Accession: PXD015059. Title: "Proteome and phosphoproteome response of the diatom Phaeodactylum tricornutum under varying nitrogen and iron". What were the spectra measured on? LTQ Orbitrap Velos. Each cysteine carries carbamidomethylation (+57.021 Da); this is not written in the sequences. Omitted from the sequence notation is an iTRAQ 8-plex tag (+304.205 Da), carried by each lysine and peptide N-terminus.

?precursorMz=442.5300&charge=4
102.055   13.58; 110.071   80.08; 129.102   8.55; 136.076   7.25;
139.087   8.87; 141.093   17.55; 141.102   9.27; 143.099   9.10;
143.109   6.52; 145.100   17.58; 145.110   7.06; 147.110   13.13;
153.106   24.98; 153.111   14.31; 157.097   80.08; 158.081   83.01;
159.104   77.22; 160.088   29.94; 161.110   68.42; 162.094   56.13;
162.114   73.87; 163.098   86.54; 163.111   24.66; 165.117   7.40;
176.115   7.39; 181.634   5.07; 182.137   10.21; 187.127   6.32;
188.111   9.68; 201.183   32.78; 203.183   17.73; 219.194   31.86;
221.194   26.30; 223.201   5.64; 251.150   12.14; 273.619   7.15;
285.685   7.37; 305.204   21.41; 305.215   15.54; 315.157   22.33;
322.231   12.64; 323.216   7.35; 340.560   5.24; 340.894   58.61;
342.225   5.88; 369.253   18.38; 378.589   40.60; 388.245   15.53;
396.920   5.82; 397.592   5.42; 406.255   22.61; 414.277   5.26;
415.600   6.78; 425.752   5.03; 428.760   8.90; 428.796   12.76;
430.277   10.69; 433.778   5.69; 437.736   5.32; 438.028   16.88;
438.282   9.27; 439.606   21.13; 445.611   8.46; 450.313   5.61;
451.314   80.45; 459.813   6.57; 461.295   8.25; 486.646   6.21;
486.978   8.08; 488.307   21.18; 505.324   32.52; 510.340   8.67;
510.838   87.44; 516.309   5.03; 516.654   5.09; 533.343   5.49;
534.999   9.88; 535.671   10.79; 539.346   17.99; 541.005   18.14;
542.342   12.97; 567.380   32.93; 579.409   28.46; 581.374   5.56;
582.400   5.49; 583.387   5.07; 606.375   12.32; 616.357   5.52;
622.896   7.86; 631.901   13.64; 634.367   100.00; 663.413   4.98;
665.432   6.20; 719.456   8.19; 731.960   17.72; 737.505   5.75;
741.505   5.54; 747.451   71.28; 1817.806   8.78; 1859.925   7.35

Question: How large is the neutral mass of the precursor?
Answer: 1766.091 Da [(m/z − 1.00728) × 4].

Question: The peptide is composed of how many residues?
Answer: 7 residues in total.

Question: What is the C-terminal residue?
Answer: Residue: lysine (K).

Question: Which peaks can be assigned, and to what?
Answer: 451.31 -> y1 +K | 510.84 -> y3^2 +HK | 340.89 -> y3^3 | 567.38 -> y4^2 +L | 378.59 -> y4^3 | 631.90 -> y5^2 +E | 406.26 -> b1 +T | 505.32 -> b2 +V | 634.37 -> b3 +E | 747.45 -> b4 +L | 439.61 -> b6^3 +HK | 622.90 -> y5-H2O^2 | 616.36 -> b3-H2O | 606.38 -> a3 | 719.46 -> a4 | 438.03 -> precursor-H2O^4 | 102.06 -> immonium E | 110.07 -> immonium H | 305.22 -> tag ion | 438.28 -> precursor-H2O^4 isotope

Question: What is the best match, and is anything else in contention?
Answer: TVELHKK [high]

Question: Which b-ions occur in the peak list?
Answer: b1, b2, b3, b4 and b6.

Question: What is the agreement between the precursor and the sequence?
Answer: By calculation the m/z is 442.5368, which means an error of -15.4 ppm.

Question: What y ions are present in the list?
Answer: y1, y3, y4 and y5.